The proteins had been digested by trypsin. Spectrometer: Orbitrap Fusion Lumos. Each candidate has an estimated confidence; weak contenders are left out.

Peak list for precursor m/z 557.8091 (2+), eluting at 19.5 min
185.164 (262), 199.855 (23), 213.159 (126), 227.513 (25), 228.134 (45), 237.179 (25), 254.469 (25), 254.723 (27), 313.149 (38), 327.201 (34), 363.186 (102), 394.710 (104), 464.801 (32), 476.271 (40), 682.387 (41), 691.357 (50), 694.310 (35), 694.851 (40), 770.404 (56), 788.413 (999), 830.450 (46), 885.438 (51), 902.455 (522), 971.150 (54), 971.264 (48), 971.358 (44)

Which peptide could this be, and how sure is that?
1. VLNPSQISEK | almost certain, 99%

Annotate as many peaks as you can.
y(7) at 788.41; y(8) at 902.46; a(2) at 185.16; b(2) at 213.16; y(7)++ at 394.71; y(3) at 363.19; y(7)-H2O at 770.40; y(6) at 691.36; int. LN at 228.13; y(4) at 476.27; int. PSQ at 313.15; b(3) at 327.20

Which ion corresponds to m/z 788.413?
m/z 788.413 is assigned as y(7), that is, the last 7 residues (PSQISEK), charge 1+.

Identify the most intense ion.
Peak at m/z 788.413, assigned y(7): the last 7 residues (PSQISEK), charge 1+.

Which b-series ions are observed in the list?
b2 and b3.

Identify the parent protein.
protein-serine/threonine phosphatase (SS50377_16146, V6LHP7), residues 613 to 622; the same sequence is also encoded elsewhere (other genes: 1).